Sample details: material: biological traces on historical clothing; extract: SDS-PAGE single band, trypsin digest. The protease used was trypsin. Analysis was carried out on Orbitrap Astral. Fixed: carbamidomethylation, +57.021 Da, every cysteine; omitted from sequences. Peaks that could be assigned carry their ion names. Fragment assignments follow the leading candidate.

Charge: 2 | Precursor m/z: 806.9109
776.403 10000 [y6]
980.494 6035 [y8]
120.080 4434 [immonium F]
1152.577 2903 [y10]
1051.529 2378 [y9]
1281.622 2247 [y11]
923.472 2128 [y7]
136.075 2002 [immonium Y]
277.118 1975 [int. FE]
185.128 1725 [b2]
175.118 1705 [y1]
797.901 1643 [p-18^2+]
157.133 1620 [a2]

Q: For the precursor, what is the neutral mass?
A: M = (m/z − 1.00728) × 2 = 1611.807 Da.

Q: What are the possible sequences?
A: ALFETAGFPVQNYR
Reliability: 0.99

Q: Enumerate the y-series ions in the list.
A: y1, y6, y7, y8, y9, y10 and y11.

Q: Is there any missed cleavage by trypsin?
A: No site was missed.

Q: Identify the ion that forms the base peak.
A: The peak at m/z 776.403 is y6: the last 6 residues (PVQNYR), charge 1+.

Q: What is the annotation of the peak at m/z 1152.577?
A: The peak at m/z 1152.577 belongs to y10, i.e. the last 10 residues (TAGFPVQNYR), charge 1+.